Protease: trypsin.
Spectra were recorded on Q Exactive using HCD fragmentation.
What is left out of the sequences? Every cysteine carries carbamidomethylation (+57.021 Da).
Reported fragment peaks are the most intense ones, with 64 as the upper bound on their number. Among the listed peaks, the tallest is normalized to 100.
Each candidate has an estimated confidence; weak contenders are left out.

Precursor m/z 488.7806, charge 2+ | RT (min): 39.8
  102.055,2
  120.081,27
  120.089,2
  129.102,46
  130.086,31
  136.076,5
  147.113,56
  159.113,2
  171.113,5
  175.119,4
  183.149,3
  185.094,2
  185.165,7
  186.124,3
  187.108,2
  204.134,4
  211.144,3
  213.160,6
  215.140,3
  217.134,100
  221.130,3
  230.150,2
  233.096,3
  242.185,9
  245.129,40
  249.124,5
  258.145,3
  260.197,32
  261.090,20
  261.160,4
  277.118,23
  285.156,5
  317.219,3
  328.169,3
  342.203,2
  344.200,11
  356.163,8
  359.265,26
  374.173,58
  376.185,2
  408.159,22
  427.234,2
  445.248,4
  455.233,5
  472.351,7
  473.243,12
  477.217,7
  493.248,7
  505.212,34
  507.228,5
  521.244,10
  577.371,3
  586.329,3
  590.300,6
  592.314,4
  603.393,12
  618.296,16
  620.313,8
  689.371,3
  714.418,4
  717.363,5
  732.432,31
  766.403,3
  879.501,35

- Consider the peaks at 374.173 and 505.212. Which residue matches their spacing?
  Spacing 131.039 -> methionine (M), residue mass 131.040.

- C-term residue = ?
  It is lysine (K).

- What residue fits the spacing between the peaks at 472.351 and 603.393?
  It works out to 131.042, which fits methionine (M) (residue mass 131.040).

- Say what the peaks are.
  102.055 imm E | 120.081 imm F | 129.102 y1-H2O | 130.086 y1-NH3 | 147.113 y1 | 185.165 internal IV-CO | 213.160 internal IV | 217.134 a2 | 233.096 internal EM-CO | 242.185 y2-H2O | 245.129 b2 | 249.124 internal FE-CO | 260.197 y2 | 261.090 internal EM | 277.118 internal FE | 344.200 internal MIV | 356.163 b3-H2O | 359.265 y3 | 374.173 b3 | 408.159 internal FEM | 472.351 y4 | 473.243 internal EMIV | 477.217 a4 | 505.212 b4 | 521.244 internal FEMI | 590.300 a5 | 603.393 y5 | 618.296 b5 | 689.371 a6 | 714.418 y6-H2O | 717.363 b6 | 732.432 y6 | 879.501 y7

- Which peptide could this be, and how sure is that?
  PFEMIVLK - firm, 99%

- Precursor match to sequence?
  Error +0.3 ppm vs. calculated m/z 488.7804.

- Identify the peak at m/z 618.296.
  The peak at m/z 618.296 is b5: the first 5 residues (PFEMI), charge 1+.

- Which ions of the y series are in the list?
  y1, y2, y3, y4, y5, y6 and y7.

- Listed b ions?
  b2, b3, b4, b5 and b6.